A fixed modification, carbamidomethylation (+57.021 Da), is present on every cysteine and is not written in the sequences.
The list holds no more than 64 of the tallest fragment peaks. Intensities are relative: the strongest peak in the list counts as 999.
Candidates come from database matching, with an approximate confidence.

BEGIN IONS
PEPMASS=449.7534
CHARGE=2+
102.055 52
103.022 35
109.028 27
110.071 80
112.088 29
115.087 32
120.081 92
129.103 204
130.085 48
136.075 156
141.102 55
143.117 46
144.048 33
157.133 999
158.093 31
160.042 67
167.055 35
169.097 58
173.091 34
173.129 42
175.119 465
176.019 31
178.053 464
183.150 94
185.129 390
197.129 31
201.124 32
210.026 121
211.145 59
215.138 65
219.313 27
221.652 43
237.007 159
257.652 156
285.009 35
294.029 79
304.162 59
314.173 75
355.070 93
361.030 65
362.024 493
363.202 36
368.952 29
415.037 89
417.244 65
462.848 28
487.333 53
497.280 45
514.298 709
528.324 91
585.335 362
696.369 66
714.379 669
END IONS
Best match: ELAAPIER
Posterior probability: 95%
Mods: none | Monoisotopic mass: 897.4920 Da | Bond coverage: 5 of 7 | Precursor neutral mass: 897.492 Da | Residues whose order the peaks leave open: E1-A3
Assigned peaks: 514.298 = y_4, 175.119 = y_1, 585.335 = y_5, 257.652 = y_4(2+), 314.173 = b_3, 215.138 = a_2, 417.244 = y_3, 304.162 = y_2, 102.055 = a_1, 158.093 = y_1-17, 112.088 = R-17 immonium

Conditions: Proteolysis: trypsin. Spectra were acquired on Orbitrap Fusion. These are deconvoluted peaks, so an ion of higher charge, the precursor included, can appear at its 1+ m/z.